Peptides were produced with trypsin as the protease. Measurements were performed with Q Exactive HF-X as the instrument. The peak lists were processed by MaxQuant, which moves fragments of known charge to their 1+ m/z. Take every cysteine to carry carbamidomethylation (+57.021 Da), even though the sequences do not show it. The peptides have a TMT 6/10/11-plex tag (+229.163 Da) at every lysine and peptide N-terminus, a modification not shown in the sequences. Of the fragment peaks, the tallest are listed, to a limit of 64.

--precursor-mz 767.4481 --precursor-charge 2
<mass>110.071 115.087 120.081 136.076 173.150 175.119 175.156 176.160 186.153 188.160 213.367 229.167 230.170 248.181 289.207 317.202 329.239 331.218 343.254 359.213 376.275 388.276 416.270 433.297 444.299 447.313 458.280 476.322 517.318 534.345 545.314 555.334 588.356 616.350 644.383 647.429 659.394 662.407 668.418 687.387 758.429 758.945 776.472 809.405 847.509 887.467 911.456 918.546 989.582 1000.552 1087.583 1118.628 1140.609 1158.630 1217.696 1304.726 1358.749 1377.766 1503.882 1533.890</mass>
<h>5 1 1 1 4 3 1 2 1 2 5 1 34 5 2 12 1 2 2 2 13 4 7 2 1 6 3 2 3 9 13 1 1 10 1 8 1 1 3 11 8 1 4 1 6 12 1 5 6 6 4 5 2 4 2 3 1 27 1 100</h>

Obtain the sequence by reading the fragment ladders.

The 2+ precursor at m/z 767.4481 corresponds to a neutral mass of 1532.882 Da.

Reading from the C-terminal end, the y series starts at water plus a proton (19.018):
y1 376.275: +357.257 = K(+229.16)
y2 447.313: +71.038 = A
y3 534.345: +87.032 = S
y4 647.429: +113.084 = L/I
y5 776.472: +129.043 = E
y6 847.509: +71.037 = A
y7 918.546: +71.037 = A
y8 989.582: +71.036 = A
y9 1118.628: +129.046 = E
y10 1217.696: +99.068 = V
MH+ exceeds the last y ion by 316.19, corresponding to S with the terminal +229.16

The b-ion series, read from the N-terminus, with a start of 1.007 (one proton):
b1 317.202: +316.195 = S with the terminal +229.16
b2 416.270: +99.068 = V
b3 545.314: +129.044 = E
b4 616.350: +71.036 = A
b5 687.387: +71.037 = A
b6 758.429: +71.042 = A
b7 887.467: +129.038 = E
b8 1000.552: +113.085 = L/I
b9 1087.583: +87.031 = S
b10 1158.630: +71.047 = A
Delta mass, final b ion to full peptide (MH+ minus water): 357.25 = K(+229.16)

The assignment is SVEAAAELSAK, and calculation gives its mass as 1532.882 Da. These steps cannot tell L from I.

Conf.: 99%
Assignments: intact tag at 230.170 | a1+ at 289.207 | b1+ at 317.202 | y1+ at 376.275 | a2+ at 388.276 | b2+ at 416.270 | y2+ at 447.313 | a3+ at 517.318 | y3+ at 534.345 | b3+ at 545.314 | a4+ at 588.356 | b4+ at 616.350 | y4+ at 647.429 | a5+ at 659.394 | b5+ at 687.387 | b6+ at 758.429 | y5+ at 776.472 | y6+ at 847.509 | b7+ at 887.467 | y7+ at 918.546 | y8+ at 989.582 | b8+ at 1000.552 | b9+ at 1087.583 | y9+ at 1118.628 | b10-H2O+ at 1140.609 | b10+ at 1158.630 | y10+ at 1217.696 | precursor+ at 1533.890